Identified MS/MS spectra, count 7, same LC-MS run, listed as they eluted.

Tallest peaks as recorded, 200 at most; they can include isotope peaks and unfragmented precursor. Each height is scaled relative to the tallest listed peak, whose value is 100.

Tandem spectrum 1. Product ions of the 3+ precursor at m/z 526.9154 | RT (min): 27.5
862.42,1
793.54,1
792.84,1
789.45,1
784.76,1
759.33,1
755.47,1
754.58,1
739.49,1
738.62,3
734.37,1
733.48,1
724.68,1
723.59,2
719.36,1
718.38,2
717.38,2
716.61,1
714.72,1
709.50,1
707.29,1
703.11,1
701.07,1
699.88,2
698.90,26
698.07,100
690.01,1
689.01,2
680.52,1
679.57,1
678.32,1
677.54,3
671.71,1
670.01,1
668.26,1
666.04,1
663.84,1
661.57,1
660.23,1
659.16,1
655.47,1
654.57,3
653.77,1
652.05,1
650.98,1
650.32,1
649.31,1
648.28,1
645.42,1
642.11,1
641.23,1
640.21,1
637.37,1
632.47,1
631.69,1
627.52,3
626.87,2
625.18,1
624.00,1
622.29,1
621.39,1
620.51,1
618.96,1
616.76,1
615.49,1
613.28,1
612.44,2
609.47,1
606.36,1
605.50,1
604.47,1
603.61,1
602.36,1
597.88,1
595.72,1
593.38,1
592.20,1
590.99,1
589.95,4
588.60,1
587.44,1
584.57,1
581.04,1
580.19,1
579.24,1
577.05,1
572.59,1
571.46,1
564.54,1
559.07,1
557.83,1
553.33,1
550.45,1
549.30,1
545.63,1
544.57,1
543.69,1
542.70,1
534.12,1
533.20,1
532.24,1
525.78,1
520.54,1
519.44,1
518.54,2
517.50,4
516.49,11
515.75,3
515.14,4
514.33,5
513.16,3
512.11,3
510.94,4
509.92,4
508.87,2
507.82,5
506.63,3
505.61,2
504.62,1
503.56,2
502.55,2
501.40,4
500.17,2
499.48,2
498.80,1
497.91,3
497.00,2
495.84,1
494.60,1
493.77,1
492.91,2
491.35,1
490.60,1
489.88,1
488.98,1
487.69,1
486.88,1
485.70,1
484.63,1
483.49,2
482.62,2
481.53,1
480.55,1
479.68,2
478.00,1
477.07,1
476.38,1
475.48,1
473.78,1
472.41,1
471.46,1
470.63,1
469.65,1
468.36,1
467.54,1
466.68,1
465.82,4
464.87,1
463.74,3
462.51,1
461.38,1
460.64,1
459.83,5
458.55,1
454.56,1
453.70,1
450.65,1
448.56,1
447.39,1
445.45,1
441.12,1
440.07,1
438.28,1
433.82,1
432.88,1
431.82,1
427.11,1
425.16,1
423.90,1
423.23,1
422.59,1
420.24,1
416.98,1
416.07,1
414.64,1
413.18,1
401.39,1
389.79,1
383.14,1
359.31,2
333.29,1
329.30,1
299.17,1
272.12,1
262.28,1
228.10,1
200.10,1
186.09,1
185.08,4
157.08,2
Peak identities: 157.08 is a2; 185.08 is b2; 497.00 is y9^2; 515.75 is b10^2; 589.95 is y11^2; 698.07 is y13^2
Suggested sequence: AISEDAM[+15.9949]KPAESAKD
Estimated confidence: very strong
Next best: none found

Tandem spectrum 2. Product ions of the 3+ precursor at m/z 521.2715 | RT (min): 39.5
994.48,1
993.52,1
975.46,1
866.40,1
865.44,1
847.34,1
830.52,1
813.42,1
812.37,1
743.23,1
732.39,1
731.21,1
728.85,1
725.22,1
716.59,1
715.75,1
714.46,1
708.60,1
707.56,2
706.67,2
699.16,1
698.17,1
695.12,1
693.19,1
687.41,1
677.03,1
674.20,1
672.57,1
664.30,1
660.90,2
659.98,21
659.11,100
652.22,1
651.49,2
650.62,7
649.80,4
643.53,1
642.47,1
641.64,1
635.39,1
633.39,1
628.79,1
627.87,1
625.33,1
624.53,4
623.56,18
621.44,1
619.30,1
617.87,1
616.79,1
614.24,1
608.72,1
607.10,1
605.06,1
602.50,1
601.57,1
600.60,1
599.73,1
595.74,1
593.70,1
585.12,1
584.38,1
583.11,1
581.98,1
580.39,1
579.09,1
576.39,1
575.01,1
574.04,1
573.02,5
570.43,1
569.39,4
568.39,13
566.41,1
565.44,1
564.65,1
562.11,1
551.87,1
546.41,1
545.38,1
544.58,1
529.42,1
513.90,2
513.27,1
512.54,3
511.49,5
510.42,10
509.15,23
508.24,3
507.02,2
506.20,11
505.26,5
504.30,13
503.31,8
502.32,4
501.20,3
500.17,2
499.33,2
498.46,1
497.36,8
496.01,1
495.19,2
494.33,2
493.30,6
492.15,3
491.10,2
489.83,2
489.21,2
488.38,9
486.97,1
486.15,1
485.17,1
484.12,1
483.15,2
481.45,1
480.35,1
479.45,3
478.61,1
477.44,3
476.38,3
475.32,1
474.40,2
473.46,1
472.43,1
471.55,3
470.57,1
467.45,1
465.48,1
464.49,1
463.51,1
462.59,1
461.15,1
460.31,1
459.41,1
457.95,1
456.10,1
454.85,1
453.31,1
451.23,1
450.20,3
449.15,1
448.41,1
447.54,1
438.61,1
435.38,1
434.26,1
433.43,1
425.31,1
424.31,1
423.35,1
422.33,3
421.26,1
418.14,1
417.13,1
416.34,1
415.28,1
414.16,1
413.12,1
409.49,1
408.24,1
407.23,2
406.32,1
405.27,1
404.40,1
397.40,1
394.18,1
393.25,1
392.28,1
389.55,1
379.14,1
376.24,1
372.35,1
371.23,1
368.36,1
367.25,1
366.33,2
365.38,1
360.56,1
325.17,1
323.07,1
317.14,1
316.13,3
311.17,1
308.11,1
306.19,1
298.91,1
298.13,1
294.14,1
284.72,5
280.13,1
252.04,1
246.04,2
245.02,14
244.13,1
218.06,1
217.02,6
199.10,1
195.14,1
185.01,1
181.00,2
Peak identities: 217.02 is a2; 245.02 is b2; 284.72 is y5^2; 316.13 is b3; 488.38 is b9-18^2; 497.36 is b9^2; 509.15 is y9^2; 568.39 is y5; 569.39 is y5+i; 573.02 is y10^2; 623.56 is y11^2; 659.11 is y12^2
Suggested sequence: DEATKPTSYPNLPK at M+1
Estimated confidence: very strong
Next best: none found

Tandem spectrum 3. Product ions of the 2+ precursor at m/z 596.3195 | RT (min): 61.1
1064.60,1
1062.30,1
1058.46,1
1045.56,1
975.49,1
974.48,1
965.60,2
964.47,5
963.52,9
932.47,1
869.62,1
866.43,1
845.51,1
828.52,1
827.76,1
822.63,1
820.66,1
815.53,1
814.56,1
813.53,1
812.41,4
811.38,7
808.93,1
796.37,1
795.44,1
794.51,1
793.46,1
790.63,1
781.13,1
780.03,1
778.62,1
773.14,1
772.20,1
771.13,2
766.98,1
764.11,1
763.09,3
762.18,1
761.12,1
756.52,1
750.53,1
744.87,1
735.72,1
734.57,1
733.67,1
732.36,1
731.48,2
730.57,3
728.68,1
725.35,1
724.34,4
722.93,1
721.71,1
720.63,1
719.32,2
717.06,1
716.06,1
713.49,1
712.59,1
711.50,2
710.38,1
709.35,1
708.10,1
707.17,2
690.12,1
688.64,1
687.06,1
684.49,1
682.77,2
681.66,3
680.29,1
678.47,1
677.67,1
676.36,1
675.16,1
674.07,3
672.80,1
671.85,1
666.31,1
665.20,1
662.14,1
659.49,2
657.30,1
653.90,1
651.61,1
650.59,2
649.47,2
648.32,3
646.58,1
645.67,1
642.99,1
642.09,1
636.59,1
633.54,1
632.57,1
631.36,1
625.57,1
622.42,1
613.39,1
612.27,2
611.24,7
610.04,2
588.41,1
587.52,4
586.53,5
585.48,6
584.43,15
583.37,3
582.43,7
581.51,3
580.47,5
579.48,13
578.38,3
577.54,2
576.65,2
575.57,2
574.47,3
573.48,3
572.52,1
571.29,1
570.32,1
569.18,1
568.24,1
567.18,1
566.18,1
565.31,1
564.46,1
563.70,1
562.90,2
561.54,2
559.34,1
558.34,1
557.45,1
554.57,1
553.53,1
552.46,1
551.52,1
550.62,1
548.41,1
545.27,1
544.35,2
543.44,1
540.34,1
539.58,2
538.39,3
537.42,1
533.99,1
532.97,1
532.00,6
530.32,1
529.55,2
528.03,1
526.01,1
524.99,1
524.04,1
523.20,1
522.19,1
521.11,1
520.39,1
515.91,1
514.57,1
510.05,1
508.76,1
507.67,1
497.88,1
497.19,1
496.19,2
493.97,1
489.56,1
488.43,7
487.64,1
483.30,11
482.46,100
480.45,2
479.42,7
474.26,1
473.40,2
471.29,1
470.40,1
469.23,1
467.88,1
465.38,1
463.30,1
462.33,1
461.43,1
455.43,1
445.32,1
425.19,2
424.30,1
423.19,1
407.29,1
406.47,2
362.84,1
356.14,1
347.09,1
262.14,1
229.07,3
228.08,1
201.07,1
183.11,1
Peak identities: 229.07 is b2; 482.46 is y9^2; 648.32 is y6; 719.32 is y7; 730.57 is b7; 731.48 is b7+i; 963.52 is y9; 964.47 is y9+i
Suggested sequence: LDPFASVDSIK
Estimated confidence: strong
Next best: none found

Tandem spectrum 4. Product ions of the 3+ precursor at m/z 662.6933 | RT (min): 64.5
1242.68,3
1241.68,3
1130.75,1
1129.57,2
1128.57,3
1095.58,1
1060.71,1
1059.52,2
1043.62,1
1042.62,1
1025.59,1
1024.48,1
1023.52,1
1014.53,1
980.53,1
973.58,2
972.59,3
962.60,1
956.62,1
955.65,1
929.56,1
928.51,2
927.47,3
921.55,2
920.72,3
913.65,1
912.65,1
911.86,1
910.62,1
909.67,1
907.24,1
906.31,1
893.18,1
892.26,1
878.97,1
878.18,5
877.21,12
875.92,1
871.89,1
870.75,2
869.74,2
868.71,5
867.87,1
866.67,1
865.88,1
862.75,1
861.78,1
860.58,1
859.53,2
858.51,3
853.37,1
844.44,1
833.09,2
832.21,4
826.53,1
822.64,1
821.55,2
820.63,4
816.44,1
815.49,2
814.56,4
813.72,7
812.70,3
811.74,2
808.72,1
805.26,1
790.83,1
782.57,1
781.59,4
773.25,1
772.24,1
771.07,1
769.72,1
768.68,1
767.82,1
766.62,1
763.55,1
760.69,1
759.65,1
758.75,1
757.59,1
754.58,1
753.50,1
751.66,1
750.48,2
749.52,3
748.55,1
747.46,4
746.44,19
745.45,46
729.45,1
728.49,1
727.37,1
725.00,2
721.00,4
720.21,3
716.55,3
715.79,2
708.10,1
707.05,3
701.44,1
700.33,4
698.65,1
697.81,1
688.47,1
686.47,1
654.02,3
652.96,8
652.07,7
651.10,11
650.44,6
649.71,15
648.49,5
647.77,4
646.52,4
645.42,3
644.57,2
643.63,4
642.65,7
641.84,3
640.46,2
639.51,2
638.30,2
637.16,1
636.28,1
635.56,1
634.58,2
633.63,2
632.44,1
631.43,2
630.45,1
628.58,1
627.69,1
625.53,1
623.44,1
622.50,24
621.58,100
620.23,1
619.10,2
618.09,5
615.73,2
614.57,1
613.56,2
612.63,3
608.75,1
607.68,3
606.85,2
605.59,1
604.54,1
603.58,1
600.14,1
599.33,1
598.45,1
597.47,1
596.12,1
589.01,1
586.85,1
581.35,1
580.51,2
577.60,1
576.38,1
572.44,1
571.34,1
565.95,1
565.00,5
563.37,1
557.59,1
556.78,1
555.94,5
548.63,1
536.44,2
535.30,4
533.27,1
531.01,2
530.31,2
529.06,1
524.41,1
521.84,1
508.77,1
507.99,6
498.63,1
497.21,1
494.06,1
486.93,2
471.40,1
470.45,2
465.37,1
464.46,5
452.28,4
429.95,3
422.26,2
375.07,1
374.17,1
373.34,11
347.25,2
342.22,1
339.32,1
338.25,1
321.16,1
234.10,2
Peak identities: 234.10 is y2; 373.34 is y7^2; 452.28 is b5; 464.46 is b10^2; 507.99 is b11^2; 565.00 is b12^2; 621.58 is b13^2; 648.49 is y6; 651.10 is y13^2; 745.45 is y7; 746.44 is y7+i; 820.63 is b17^2; 858.51 is y8; 877.21 is b18^2; 920.72 is b19^2; 927.47 is b10; 928.51 is b10+i; 972.59 is y9; 973.58 is y9+i; 1128.57 is b12; 1129.57 is b12+i; 1241.68 is b13
Suggested sequence: PALGISM[+15.9949]AGLSNLPSDVISK
Estimated confidence: very strong
Next best: none found

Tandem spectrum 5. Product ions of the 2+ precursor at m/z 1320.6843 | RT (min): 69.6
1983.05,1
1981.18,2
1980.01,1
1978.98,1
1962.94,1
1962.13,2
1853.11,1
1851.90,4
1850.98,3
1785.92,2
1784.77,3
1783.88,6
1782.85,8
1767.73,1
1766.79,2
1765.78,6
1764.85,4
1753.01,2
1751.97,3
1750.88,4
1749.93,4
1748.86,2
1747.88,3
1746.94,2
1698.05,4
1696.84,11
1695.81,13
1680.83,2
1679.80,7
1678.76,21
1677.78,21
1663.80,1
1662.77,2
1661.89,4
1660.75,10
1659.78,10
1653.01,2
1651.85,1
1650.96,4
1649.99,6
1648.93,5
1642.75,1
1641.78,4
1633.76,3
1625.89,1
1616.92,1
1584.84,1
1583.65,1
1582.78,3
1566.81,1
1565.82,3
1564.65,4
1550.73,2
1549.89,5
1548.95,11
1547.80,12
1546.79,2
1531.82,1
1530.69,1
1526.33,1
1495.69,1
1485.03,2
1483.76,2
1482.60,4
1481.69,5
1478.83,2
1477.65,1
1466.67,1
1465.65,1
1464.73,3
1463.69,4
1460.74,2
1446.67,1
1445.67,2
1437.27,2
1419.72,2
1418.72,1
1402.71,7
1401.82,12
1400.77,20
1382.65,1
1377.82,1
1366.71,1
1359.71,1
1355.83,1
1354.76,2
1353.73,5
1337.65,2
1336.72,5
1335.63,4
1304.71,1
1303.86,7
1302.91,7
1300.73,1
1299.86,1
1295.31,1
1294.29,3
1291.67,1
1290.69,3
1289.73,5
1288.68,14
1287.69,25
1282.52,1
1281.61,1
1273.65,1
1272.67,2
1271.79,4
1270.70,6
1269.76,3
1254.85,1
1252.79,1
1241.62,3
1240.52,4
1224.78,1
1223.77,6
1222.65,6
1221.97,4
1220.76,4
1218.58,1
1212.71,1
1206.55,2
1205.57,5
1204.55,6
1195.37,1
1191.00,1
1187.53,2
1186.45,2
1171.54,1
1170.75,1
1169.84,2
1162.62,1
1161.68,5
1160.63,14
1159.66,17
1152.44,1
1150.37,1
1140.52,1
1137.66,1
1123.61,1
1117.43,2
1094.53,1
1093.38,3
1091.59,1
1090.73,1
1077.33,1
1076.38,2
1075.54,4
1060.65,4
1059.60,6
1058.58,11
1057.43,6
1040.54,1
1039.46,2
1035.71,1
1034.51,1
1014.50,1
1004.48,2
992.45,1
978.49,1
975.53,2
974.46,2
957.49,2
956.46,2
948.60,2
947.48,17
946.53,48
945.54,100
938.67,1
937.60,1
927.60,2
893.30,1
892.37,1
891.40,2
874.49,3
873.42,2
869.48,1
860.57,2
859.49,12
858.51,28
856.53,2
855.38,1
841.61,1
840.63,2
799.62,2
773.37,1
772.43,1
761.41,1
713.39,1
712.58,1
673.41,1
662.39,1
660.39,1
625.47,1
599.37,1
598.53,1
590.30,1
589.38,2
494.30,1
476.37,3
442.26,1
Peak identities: 476.37 is y4; 589.38 is y5; 858.51 is y8; 859.49 is y8+i; 873.42 is b9-18; 874.49 is b9-17; 891.40 is b9; 892.37 is b9+i; 945.54 is y9; 946.53 is y9+i; 975.53 is b10-17; 1058.58 is y10; 1059.60 is y10+i; 1075.54 is b11-18; 1076.38 is b11-18+i; 1093.38 is b11; 1094.53 is b11+i; 1159.66 is y11; 1160.63 is y11+i; 1220.76 is y23^2; 1222.65 is b12-18; 1240.52 is b12; 1241.62 is b12+i; 1269.76 is y12-18; 1270.70 is y12-17; 1271.79 is y12-17+i; 1287.69 is y12; 1288.68 is y12+i; 1335.63 is b13-18; 1353.73 is b13; 1354.76 is b13+i; 1400.77 is y13; 1401.82 is y13+i; 1463.69 is b14-18; 1481.69 is b14; 1482.60 is b14+i; 1547.80 is y14; 1548.95 is y14+i; 1564.65 is b15-18; 1582.78 is b15; 1583.65 is b15+i; 1648.93 is y15; 1649.99 is y15+i; 1677.78 is b16-18; 1695.81 is b16; 1696.84 is b16+i; 1749.93 is y16; 1750.88 is y16+i; 1764.85 is b17-18; 1765.78 is b17-17; 1766.79 is b17-17+i; 1782.85 is b17; 1783.88 is b17+i; 1850.98 is y17; 1851.90 is a18
Suggested sequence: TVTSASDQTTTFIQTISPTAIEISK
Estimated confidence: very strong
Next best: none found

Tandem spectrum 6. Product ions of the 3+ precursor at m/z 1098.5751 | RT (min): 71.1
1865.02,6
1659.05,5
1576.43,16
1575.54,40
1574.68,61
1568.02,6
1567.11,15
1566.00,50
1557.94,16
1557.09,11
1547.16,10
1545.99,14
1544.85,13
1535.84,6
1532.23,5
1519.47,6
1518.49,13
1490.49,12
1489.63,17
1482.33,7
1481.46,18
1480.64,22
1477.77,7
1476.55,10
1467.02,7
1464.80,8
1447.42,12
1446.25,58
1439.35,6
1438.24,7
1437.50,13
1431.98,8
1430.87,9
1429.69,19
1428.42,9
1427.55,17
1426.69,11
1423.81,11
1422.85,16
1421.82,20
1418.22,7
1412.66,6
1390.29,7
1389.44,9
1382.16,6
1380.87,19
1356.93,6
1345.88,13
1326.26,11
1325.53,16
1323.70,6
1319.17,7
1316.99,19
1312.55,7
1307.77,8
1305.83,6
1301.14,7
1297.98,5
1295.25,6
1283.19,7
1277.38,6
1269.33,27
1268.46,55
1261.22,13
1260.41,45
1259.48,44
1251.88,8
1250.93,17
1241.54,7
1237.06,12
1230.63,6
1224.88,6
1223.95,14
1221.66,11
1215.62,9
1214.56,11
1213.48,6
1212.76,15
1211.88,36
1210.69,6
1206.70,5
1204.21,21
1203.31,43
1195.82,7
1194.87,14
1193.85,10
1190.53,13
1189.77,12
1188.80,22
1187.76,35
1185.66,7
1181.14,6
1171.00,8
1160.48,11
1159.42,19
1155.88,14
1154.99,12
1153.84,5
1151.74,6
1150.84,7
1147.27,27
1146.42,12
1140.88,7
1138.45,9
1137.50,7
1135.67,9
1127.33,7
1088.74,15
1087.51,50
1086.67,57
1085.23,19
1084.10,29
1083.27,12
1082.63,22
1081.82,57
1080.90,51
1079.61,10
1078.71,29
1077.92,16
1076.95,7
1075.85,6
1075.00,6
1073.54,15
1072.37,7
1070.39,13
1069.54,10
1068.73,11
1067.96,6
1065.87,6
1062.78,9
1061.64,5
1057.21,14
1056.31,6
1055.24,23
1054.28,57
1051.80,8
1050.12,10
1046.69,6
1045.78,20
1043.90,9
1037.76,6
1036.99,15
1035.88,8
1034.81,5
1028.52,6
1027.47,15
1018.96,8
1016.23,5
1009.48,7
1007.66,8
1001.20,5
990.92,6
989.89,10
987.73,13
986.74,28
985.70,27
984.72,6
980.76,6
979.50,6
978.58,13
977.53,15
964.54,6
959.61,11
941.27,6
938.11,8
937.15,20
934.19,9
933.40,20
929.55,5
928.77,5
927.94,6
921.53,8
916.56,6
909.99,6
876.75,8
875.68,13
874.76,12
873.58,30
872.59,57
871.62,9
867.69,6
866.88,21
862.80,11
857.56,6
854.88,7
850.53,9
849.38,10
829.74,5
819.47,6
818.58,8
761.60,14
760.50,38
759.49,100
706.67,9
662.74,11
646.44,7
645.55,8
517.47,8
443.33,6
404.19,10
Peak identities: 404.19 is y4; 443.33 is b4; 517.47 is y5; 645.55 is y6; 759.49 is y7; 760.50 is y7+i; 849.38 is b7; 872.59 is y8; 873.58 is y8+i; 875.68 is b15^2; 937.15 is y17^2; 977.53 is b8; 985.70 is y9; 986.74 is y18^2; 1054.28 is b18^2; 1068.73 is y10-18; 1086.67 is y10; 1087.51 is y10+i; 1159.42 is y21^2; 1187.76 is y11; 1188.80 is y11+i; 1211.88 is b21^2; 1221.66 is b10; 1268.46 is b22^2; 1389.44 is b24^2; 1421.82 is b12; 1422.85 is b12+i; 1535.84 is b13; 1544.85 is y14; 1545.99 is y14+i; 1574.68 is b28^2; 1865.02 is b16
Suggested sequence: TNQVYQDKPFTVNTLDNQTTLLNQLSGLK
Estimated confidence: very strong
Next best: none found

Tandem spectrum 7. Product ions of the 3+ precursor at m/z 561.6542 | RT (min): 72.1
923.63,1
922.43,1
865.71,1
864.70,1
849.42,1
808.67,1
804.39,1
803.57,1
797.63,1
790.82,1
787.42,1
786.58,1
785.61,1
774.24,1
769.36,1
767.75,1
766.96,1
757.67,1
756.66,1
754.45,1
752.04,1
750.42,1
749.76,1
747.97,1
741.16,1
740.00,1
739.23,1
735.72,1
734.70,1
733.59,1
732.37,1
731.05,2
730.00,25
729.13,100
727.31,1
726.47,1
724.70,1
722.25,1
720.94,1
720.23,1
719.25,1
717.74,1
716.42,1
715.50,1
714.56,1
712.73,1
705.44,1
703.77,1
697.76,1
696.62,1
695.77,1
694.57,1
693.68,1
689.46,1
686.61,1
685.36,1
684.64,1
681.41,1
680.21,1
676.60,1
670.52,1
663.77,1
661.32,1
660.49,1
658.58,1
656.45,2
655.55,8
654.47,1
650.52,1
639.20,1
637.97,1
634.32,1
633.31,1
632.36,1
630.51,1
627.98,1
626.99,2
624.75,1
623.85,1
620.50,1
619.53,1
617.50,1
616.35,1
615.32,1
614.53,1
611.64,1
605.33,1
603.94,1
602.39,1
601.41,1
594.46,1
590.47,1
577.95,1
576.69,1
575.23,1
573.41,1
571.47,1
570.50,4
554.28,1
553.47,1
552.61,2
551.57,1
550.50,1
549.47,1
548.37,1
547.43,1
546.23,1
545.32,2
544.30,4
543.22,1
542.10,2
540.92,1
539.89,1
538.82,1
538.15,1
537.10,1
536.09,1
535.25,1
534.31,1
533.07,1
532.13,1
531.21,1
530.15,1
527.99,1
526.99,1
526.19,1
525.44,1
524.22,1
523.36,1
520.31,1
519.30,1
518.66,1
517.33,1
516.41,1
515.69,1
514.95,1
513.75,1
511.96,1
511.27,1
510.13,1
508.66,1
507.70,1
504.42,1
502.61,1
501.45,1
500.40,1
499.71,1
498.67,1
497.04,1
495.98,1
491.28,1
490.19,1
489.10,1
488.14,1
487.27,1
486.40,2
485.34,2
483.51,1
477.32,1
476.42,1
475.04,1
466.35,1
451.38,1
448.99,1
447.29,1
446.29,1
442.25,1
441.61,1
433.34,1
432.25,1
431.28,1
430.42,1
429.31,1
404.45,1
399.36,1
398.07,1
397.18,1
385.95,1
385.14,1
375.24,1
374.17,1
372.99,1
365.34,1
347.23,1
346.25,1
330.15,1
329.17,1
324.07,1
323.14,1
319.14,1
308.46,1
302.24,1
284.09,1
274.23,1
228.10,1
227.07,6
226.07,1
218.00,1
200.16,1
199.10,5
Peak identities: 199.10 is a2; 227.07 is b2; 486.40 is y14^3; 544.30 is b5; 570.50 is y11^2; 655.55 is y13^2; 729.13 is y14^2
Suggested sequence: LIFGIGLSLHDAIDKA
Estimated confidence: strong
Next best: none found

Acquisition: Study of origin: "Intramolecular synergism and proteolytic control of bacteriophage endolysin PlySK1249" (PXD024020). The study's record names Streptococcus agalactiae FSL S3-026 and Streptococcus dysgalactiae subsp. equisimilis SK1249. Peptidoglycan digests were filtered (5 kDa) and C18-desalted; gel bands and FASP-digested fractions were trypsin-digested. Nano-LC C18 reversed phase, data-dependent HCD on Q Exactive Plus or Orbitrap Fusion. Digest: trypsin. Fragment masses are of low resolution, good to about 0.5 m/z.